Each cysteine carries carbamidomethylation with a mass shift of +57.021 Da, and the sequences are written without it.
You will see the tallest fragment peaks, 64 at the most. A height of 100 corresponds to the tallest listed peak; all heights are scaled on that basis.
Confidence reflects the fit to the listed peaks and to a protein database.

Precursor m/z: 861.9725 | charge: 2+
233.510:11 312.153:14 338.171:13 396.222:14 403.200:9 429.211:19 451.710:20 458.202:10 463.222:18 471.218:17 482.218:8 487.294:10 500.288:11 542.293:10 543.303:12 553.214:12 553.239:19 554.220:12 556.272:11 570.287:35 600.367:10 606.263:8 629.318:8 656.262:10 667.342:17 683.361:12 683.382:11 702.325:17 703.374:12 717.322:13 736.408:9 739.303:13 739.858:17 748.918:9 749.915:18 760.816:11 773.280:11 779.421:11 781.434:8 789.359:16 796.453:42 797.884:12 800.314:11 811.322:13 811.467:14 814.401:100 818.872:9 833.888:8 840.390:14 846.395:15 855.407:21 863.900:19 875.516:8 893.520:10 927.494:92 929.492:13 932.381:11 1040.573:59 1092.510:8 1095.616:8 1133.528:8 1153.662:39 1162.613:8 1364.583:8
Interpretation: LDGANVLIIGQEPEVR
Reliability: fairly confident
PTMs: none
Formula: C75H127N21O25
Precursor mass error: -0.4 ppm
Cleavages seen: 7 of 15
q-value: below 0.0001
Neutral mass: 1721.930 Da
Marked peaks: y4 = 500.288; y5 = 629.318; y7 = 814.401; y8 = 927.494; y9 = 1040.573; y10 = 1153.662; b5 = 471.218; b6 = 570.287; b7 = 683.382; b8 = 796.453; b8-NH3 = 779.421; a6 = 542.293

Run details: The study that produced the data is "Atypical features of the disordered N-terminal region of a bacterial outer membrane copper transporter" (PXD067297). Organism: Caulobacter vibrioides NA1000. Conditions of this sample: strain: NA1000; medium: PYE. Proteins were subjected to digestion with trypsin. Tandem mass spectra were obtained on timsTOF Pro.